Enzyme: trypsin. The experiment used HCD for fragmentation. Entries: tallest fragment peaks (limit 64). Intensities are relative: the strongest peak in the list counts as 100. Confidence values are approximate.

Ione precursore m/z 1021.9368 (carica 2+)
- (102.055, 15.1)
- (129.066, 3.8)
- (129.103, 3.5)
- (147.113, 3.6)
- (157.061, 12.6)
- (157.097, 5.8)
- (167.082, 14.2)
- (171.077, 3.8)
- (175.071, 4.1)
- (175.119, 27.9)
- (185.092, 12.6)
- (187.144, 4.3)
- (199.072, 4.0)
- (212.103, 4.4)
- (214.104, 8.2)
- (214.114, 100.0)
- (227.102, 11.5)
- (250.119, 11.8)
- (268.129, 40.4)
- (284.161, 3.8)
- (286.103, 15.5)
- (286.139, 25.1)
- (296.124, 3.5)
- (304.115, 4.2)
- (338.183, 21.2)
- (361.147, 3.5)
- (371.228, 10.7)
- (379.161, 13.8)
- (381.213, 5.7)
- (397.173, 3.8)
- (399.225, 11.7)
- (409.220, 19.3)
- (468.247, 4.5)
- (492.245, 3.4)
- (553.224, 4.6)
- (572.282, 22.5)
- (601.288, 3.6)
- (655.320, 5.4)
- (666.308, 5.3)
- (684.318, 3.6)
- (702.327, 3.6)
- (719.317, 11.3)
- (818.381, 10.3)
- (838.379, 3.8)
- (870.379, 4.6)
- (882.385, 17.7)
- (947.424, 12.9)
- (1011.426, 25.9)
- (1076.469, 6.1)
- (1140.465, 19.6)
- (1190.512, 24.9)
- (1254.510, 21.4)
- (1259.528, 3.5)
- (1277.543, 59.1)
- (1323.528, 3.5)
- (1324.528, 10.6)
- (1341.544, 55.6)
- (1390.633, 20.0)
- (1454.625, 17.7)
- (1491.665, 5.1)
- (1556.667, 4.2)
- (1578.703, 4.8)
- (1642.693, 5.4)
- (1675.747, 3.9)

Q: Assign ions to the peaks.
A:
y1	175.119
y2	338.183
y3	409.220
y4	572.282
y5	719.317
y6	882.385
y7	1011.426
y8	1140.465
y9	1254.510
y10	1341.544
y11	1454.625
y13	1642.693
y14++	870.379
b2	175.071
b3	304.115
b7	702.327
b12	1324.528
y5-CH4SO	655.320
y6-CH4SO	818.381
y7-CH4SO	947.424
y8-CH4SO	1076.469
y9-CH4SO	1190.512
y10-CH4SO	1277.543
y10-H2O	1323.528
y11-CH4SO	1390.633
y12-CH4SO	1491.665
y13-CH4SO	1578.703
y14-CH4SO++	838.379
b2-H2O	157.061
b3-H2O	286.103
b7-H2O	684.318
int. PST-H2O	268.129
int. PST	286.139
int. PSTL	399.225
immonium E	102.055

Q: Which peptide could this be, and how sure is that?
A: SSEPSTLSNEEYM[+15.9949]YAYR (very strong)

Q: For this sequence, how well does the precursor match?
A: The error is +0.8 ppm relative to the theoretical m/z of 1021.9360.